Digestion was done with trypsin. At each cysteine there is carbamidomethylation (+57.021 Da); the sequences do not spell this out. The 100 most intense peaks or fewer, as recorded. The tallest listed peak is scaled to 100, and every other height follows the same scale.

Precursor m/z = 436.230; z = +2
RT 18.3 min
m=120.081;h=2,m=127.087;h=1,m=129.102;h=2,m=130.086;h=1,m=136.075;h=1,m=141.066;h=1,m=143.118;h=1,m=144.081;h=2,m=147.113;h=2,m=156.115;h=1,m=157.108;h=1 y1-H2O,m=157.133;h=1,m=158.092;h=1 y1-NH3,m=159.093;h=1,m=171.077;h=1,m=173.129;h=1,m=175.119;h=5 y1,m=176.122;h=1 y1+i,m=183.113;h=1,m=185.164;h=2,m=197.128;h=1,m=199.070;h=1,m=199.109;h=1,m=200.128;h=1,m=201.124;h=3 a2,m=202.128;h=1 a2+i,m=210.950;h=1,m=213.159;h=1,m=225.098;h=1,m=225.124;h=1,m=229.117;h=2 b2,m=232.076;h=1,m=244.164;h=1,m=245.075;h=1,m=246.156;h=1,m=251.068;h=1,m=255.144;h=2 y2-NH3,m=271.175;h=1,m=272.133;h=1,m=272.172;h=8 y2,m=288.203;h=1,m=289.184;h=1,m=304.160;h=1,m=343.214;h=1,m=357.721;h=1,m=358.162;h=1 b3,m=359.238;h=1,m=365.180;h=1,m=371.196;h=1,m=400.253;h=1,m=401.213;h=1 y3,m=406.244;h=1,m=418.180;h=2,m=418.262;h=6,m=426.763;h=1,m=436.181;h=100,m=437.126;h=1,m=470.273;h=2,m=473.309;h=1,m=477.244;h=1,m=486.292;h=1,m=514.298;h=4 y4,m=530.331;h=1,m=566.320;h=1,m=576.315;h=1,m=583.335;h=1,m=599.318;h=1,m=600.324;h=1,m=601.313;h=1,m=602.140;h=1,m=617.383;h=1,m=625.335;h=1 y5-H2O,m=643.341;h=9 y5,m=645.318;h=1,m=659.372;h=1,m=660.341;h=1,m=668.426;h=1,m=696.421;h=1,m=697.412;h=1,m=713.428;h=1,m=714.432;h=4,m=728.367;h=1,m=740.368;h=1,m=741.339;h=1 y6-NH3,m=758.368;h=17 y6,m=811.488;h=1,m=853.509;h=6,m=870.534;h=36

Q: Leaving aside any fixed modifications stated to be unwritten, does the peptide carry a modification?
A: No reportable modification.

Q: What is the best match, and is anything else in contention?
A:
#1 IDELEPR (0.99)

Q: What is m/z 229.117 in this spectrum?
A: Peak at m/z 229.117, assigned b2: the first 2 residues (ID), charge 1+.

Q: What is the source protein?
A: Neutral alpha-glucosidase AB (GANAB, Q14697), residues 103 to 109.

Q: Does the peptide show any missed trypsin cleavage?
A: None present.

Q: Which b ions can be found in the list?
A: b2 and b3.